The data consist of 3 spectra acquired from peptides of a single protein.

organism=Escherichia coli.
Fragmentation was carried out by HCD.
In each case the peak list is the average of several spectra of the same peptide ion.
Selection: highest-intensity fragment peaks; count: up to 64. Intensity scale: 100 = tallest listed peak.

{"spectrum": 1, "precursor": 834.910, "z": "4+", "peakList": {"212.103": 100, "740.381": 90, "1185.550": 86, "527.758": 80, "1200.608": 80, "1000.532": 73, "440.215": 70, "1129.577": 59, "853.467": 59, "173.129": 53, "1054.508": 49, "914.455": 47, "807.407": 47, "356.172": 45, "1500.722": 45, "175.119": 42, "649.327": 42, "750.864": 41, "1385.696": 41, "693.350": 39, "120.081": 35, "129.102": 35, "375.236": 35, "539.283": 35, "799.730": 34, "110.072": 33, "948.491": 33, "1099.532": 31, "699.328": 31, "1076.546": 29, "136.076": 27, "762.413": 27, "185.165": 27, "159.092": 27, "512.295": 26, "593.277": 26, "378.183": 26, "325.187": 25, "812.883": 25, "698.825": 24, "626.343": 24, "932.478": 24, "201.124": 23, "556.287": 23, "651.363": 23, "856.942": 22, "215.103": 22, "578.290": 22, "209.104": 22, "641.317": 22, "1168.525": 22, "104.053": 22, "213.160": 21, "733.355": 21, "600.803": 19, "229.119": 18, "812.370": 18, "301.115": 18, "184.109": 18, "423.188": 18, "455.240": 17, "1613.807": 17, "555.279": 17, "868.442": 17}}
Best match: NKNFHNLADMPNIDVIDGQAEFINNHSLR
Match confidence: 0.98
Fragment matches:
104.053,Imm-M
110.072,Imm-H
120.081,Imm-F
173.129,int. SL-CO
175.119,y1
184.109,int. PN-CO
185.165,int. VI-CO
201.124,int. SL
212.103,int. PN
213.160,int. VI
215.103,int. DV
229.119,int. ID
301.115,int. DGQ
325.187,int. PNI
375.236,y3
378.183,b6++
440.215,int. PNID
512.295,y4
527.758,b9++
539.283,int. PNIDV
556.287,y9-H2O++
593.277,b10++
626.343,y5
641.317,b5
693.350,y12++
698.825,b12++
699.328,b12++ M+1
740.381,y6
750.864,y13++
807.407,y14++
812.883,b14++
853.467,y7
856.942,y15++
868.442,b7
914.455,y16++
1000.532,y8
1054.508,b9
1076.546,y19++
1129.577,y9
1168.525,b10-NH3
1185.550,b10
1200.608,y10
1385.696,y12
1500.722,y13
1613.807,y14

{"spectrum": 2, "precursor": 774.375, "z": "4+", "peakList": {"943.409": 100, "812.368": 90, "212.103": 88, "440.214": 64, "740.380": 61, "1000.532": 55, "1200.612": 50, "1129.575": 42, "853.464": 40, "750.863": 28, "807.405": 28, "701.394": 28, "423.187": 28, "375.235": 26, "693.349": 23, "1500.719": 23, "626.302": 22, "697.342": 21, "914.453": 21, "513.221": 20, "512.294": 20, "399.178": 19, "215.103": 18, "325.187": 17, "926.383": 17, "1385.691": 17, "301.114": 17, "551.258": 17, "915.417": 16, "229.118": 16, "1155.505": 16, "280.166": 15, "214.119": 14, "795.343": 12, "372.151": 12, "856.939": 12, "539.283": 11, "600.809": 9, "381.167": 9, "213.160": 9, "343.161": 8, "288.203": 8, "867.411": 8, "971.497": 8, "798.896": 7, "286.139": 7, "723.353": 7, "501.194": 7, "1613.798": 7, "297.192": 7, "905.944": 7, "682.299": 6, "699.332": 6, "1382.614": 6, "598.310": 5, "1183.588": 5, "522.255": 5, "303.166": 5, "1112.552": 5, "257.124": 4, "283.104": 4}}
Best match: NFHNLADMPNIDVIDGQAEFINNHSLR
Match confidence: 0.99
Fragment matches:
212.103,int. PN
213.160,int. VI
215.103,int. DV
229.118,int. ID
257.124,int. GQA
286.139,int. IDG
288.203,y2
301.114,int. DGQ
325.187,int. PNI
343.161,int. NID
372.151,int. DGQA
375.235,y3
381.167,b3-H2O
399.178,b3
440.214,int. PNID
512.294,y4
513.221,b4
539.283,int. PNIDV
598.310,a5
600.809,y10++
626.302,b5
693.349,y12++
697.342,b6
723.353,y6-NH3
740.380,y6
750.863,y13++
795.343,b7-NH3
798.896,y14-NH3++
807.405,y14++
812.368,b7
853.464,y7
856.939,y15++
905.944,y16-NH3++
914.453,y16++
915.417,a8
926.383,b8-NH3
943.409,b8
1000.532,y8
1112.552,y9-NH3
1129.575,y9
1183.588,y10-NH3
1200.612,y10
1382.614,b12
1385.691,y12
1500.719,y13
1613.798,y14

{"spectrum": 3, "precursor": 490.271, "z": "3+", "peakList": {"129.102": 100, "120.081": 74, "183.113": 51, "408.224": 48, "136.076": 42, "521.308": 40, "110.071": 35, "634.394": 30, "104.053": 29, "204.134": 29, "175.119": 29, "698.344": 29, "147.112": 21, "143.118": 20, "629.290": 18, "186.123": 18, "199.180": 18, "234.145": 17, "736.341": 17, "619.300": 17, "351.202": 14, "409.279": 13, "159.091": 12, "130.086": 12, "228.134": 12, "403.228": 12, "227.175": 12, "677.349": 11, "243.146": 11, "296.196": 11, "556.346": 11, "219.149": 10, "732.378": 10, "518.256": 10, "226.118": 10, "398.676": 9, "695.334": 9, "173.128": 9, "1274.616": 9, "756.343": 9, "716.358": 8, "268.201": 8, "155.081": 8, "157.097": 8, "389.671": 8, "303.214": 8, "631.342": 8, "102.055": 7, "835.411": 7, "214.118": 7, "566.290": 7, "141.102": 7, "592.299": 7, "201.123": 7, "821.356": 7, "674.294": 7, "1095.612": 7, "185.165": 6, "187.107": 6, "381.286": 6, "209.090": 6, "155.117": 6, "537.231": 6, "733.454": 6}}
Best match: MNKYQAVIIGFGK
Match confidence: 0.99
Fragment matches:
104.053,Imm-M
120.081,Imm-F
129.102,y1-H2O
130.086,y1-NH3
136.076,Imm-Y
147.112,y1
186.123,y2-H2O
187.107,y2-NH3
204.134,y2
351.202,y3
408.224,y4
521.308,y5
634.394,y6
733.454,y7
736.341,b6
835.411,b7
1095.612,y10

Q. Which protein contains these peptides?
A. Probable pyridine nucleotide-disulfide oxidoreductase RclA (rclA, P77212).

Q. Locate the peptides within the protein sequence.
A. MNKYQAVIIGFGK (1-13), NKNFHNLADMPNIDVIDGQAEFINNHSLR (80-108), NFHNLADMPNIDVIDGQAEFINNHSLR (82-108).

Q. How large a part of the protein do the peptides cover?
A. They cover 10% of the protein, 42 of its 441 residues.